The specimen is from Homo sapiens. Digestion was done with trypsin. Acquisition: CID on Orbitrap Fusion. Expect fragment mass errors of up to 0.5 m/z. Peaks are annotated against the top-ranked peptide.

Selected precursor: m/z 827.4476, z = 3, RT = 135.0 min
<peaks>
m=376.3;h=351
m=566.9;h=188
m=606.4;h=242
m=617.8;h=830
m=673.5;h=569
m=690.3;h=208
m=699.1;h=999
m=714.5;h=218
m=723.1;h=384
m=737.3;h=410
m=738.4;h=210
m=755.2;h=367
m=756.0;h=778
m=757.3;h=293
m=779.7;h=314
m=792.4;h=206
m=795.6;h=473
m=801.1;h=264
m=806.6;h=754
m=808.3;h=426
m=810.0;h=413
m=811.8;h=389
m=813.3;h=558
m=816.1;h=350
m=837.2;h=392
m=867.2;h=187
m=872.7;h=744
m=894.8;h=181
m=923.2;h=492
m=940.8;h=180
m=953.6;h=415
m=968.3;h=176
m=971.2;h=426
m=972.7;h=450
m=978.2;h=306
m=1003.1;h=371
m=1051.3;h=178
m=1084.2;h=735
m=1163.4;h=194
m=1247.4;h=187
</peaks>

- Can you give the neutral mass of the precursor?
  M = (m/z − 1.00728) × 3 = 2479.321 Da.

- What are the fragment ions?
  376.3 = y1 +K[TMT6plex], 606.4 = y3 +TE, 737.3 = y4 +M, 808.3 = y5 +A, 971.2 = y6 +Y, 1247.4 = y8 +YL, 757.3 = b5, 968.3 = b7 +PN, 617.8 = b9++ +HQ, 699.1 = b10++ +Y, 755.2 = b11++ +L, 837.2 = b12++ +Y, 872.7 = b13++ +A, 690.3 = b10-NH3++ or b10-H2O++, 738.4 = y4 iso1

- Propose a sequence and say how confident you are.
  [TMT6plex]-DLVLSPNHQYLYAMTEK[TMT6plex] [99%]

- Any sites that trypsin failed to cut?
  None present.

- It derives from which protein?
  Plexin-A1 (PLXNA1, Q9UIW2), residues 489 to 505.

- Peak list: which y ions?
  y1, y3, y4, y5, y6 and y8.

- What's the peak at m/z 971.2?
  At m/z 971.2 the ion is y6, which denotes the last 6 residues (YAMTEK), charge 1+.